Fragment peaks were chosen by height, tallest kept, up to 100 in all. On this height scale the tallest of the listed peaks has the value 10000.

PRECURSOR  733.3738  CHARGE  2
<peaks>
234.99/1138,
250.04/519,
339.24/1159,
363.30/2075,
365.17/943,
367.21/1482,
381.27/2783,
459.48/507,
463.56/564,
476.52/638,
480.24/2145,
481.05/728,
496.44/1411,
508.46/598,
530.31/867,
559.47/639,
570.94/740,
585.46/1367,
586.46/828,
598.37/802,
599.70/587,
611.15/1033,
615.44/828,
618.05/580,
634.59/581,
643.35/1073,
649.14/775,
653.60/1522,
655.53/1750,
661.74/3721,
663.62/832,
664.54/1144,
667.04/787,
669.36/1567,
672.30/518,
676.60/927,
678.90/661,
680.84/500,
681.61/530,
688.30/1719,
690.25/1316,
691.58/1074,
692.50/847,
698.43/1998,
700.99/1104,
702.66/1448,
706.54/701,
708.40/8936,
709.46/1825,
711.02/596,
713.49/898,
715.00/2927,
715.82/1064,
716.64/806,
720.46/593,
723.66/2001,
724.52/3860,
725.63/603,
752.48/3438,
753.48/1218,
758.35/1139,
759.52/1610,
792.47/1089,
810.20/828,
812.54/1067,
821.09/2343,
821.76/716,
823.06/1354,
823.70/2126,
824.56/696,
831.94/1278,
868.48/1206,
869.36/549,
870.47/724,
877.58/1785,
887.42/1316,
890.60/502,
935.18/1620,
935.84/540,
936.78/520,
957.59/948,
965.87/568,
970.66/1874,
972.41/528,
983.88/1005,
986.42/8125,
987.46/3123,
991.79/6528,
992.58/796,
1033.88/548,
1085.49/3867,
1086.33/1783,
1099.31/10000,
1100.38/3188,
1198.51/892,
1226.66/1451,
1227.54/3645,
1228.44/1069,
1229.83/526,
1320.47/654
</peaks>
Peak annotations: 381.27 = y(3) +PHK | 496.44 = y(4) +D | 611.15 = y(5) +D | 708.40 = y(6) +P | 986.42 = y(8) +YD | 1099.31 = y(9) +I | 1198.51 = y(10) +V | 367.21 = b(4) | 480.24 = b(5) +I | 643.35 = b(6) +Y | 758.35 = b(7) +D | 970.66 = b(9) +PD | 1085.49 = b(10) +D | 363.30 = y(3)-H2O | 250.04 = b(3)-H2O | 339.24 = a(4) | 724.52 = precursor-H2O++ | 481.05 = b(5) 13C | 709.46 = y(6) 13C | 987.46 = y(8) 13C | 1086.33 = b(10) 13C | 1100.38 = y(9) 13C
Best match: GPLVIYDPDDPHK - 99%
Molecular formula: C67H100N16O21
Monoisotopic mass: 1464.7249 Da
Precursor error: +5.6 ppm
Intensity explained: 41%
Cleavages seen: 8 of 12
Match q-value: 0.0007
From protein: Laccase (M408DRAFT_330970, A0A0C2WHA0)
Observed mass: 1464.733 Da

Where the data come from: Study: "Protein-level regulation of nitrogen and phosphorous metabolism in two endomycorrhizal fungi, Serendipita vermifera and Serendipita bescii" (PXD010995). The sample derives from Serendipita vermifera MAFF 305830. The sample: method: 2D LC-MS/MS, LTQ Orbitrap. Peptides were generated by digestion with trypsin. MS2 resolution: low (0.5 m/z tolerance).